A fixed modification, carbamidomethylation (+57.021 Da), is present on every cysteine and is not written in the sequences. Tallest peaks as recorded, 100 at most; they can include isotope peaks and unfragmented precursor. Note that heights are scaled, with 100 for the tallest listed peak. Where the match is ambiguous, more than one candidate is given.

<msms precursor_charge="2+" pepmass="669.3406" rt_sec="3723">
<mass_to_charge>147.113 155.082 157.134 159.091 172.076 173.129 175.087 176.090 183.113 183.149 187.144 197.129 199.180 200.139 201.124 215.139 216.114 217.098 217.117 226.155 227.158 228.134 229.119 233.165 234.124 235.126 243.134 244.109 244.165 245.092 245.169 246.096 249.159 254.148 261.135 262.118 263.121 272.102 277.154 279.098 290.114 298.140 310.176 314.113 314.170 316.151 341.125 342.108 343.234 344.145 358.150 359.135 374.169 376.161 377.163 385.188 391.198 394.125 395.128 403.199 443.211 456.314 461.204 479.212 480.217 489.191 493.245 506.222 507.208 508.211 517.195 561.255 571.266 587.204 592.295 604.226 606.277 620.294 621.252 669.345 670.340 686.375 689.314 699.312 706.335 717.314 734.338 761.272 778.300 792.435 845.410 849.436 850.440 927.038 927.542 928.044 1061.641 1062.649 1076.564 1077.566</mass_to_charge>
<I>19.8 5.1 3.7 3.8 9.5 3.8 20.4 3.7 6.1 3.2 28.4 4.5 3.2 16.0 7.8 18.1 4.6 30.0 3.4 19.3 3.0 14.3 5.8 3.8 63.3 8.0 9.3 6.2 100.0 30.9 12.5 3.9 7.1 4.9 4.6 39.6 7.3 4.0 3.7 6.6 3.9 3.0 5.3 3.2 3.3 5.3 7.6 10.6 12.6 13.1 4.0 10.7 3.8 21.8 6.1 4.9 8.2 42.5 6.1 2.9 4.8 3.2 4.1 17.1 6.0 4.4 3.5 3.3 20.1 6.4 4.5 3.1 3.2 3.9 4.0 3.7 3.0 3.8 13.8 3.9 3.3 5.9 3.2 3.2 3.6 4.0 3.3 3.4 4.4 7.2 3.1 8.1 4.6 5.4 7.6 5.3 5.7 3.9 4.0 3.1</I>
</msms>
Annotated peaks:
mz,ion
147.113,y1+ +K
244.165,y2+ +P
343.234,y3+ +V
456.314,y4+ +I
686.375,y6+ +DD
849.436,y7+ +Y
1076.564,y9+ +NL
262.118,b2+ +NF
376.161,b3+ +N
226.155,y2-H2O+
244.109,b2-H2O+
245.092,b2-NH3+
358.150,b3-H2O+
359.135,b3-NH3+
234.124,a2+
669.345,precursor++
344.145,int. DDI
391.198,int. NLY
394.125,int. YDD
443.211,int. DDIV
506.222,int. NLYD
507.208,int. LYDD
227.158,y2-H2O+ iso1
235.126,a2+ iso1
245.169,y2+ iso1
246.096,b2-NH3+ iso1
263.121,b2+ iso1
377.163,b3+ iso1
395.128,int. YDD iso1
508.211,int. LYDD iso1
850.440,y7+ iso1
1077.566,y9+ iso1
Interpretation: NFNLYDDIVPK (secure, 99%)
Mods: none | Chemical formula: C62H92N14O19 | Calculated mass: 1336.6663 Da | Precursor error: +0.2 ppm | Explained intensity: 54% | Bonds covered: 8 of 10 | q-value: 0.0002 | From protein: Peptidyl-prolyl cis-trans isomerase (MMYC01_203505, A0A175W703) | Location: 37-47 | Protein's organism: Madurella mycetomatis | Precursor neutral mass: 1336.667 Da

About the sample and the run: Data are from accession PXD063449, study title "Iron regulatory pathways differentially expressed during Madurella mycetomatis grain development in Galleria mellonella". The origin of the sample is Madurella mycetomatis. Protein digestion was performed with trypsin. MS2 spectra: HCD, acquired on Q Exactive.